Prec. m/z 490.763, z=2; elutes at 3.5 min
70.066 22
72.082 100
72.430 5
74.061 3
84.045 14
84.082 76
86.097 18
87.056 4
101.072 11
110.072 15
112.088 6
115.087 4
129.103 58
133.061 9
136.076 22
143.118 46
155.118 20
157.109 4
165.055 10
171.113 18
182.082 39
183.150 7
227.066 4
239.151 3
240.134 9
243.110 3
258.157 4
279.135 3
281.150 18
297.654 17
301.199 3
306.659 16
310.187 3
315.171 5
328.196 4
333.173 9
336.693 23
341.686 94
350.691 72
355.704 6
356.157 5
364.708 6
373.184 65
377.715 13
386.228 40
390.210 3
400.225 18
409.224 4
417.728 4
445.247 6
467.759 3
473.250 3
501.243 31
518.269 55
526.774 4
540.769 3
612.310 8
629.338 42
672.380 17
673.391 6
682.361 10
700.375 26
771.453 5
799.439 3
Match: RTDQKAVY (0.99)
Monoisotopic mass: 979.5087 Da; Intensity explained: 66%; Cleavages seen: 6 of 7; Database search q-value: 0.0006; Residues the ladder does not order: R1-T2
Fragment annotation: imm(V) = 72.082 | imm(T) = 74.061 | imm(Q-NH3) = 84.045 | imm(K-NH3) = 84.082 | imm(Q) = 101.072 | imm(R-NH3) = 112.088 | imm(Y) = 136.076 | int. AV-CO = 143.118 | int. AV = 171.113 | y(1) = 182.082 | b(2) = 258.157 | y(2) = 281.150 | b(5)-NH3 2+ = 306.659 | b(5) 2+ = 315.171 | int. QKA = 328.196 | b(6)-H2O 2+ = 341.686 | b(6) 2+ = 350.691 | b(3)-NH3 = 356.157 | b(3) = 373.184 | b(7) 2+ = 400.225 | a(4) = 473.250 | b(4) = 501.243 | b(5)-NH3 = 612.310 | b(5) = 629.338 | a(6) = 672.380 | b(6)-H2O = 682.361 | b(6) = 700.375 | a(7) = 771.453 | b(7) = 799.439

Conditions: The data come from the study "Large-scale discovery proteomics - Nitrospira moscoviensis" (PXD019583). Species: Nitrospira moscoviensis. Conditions of this sample: strain: M-1; genome: NZ_CP011801.1; material: cells; medium: NOB mineral salts medium with nitrite; setting: membrane bioreactor, steady state; extract: membrane protein fraction (DDM solubilised). The digesting enzyme was chymotrypsin. Acquired on Q Exactive.